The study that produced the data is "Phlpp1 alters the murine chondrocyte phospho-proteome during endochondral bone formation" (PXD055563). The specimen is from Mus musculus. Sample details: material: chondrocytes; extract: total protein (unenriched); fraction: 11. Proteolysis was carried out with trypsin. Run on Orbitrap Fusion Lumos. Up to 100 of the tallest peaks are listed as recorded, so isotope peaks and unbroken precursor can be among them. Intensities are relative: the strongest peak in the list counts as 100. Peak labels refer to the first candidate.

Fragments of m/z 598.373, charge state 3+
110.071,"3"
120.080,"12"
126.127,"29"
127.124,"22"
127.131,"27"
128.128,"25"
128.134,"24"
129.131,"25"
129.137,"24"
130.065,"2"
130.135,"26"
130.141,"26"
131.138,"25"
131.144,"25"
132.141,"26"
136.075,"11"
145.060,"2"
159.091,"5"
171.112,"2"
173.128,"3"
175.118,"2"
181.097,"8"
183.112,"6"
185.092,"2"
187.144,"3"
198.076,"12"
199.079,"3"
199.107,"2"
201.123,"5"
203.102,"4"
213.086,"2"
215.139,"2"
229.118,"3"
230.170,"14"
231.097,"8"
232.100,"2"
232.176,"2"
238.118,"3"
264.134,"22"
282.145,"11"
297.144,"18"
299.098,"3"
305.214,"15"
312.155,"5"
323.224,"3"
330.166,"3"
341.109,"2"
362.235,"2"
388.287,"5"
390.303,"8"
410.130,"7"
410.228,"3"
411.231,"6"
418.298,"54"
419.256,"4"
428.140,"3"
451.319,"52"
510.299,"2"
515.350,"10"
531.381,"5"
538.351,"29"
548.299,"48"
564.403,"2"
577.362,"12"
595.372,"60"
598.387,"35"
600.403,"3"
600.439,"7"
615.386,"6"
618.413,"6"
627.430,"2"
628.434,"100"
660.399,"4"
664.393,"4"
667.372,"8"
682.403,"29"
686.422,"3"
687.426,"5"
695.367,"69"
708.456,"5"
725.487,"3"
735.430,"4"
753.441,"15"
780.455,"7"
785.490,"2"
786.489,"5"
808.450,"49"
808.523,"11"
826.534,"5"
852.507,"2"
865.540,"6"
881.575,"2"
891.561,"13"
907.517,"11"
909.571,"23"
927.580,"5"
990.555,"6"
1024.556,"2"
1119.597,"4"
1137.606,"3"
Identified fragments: reporter ion = 126.13, reporter ion = 127.12, reporter ion = 127.13, reporter ion = 128.13, reporter ion = 128.13, reporter ion = 129.13, reporter ion = 129.14, reporter ion = 130.14, reporter ion = 130.14, reporter ion = 131.14, reporter ion = 131.14, reporter ion = 132.14, internal SG = 145.06, internal PT-CO = 171.11, internal PT-H2O = 181.10, internal TT-H2O = 185.09, internal TL-CO = 187.14, internal PT = 199.11, internal TT = 203.10, internal TL = 215.14, intact tag = 305.21, a1 = 390.30, b1 = 418.30, y1 = 451.32, b2 = 515.35, y2 = 538.35, y3-H2O = 577.36, y3 = 595.37, a3 = 600.44, b3 = 628.43, y4-H2O = 664.39, y4 = 682.40, b4 = 725.49, y5-H2O = 735.43, y5 = 753.44, b5-H2O = 808.52, b5 = 826.53, b6-H2O = 909.57, b6 = 927.58
Likeliest peptide: [TMTpro]-IPLPTTLASGSK[TMTpro]
Conf.: secure
Lower-ranked matches: none close
Modified residues: a TMTpro tag on the N-terminus and a TMTpro tag on K12
Molecular formula: C69[13C]14H143N15[15N]4O23
Theoretical neutral mass: 1792.0955 Da
Explained intensity: 60%
Bonds covered: 11 of 11
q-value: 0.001
Source protein: Transmembrane protein 131 (Tmem131, O70472)
Residues: 1502-1513